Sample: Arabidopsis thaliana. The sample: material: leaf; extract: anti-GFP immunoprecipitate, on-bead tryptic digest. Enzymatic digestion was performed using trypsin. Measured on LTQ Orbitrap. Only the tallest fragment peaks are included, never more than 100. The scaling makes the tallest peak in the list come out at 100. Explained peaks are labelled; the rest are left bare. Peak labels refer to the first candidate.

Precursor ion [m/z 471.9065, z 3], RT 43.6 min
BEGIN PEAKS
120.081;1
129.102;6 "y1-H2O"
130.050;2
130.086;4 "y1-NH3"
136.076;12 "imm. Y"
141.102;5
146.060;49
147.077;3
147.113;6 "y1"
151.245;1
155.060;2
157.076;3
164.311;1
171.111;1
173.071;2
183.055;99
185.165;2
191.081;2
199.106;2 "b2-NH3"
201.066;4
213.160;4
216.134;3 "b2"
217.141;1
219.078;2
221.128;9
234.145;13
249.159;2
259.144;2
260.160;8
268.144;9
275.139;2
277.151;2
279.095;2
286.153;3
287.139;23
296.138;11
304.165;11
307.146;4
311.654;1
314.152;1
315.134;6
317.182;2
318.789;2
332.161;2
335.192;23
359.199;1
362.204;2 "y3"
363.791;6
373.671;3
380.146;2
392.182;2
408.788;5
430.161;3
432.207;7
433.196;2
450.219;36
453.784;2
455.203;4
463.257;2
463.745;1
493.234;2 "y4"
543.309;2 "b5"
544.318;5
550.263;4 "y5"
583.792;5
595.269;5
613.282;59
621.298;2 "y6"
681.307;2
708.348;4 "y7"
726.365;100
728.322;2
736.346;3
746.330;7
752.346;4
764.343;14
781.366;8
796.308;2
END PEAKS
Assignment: SKVEVYSAGMSQK [high]
Elemental formula: C60H100N16O21S
Monoisotopic mass: 1412.6970 Da
Bonds covered: 8 of 12
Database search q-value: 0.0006
Observed mass: 1412.698 Da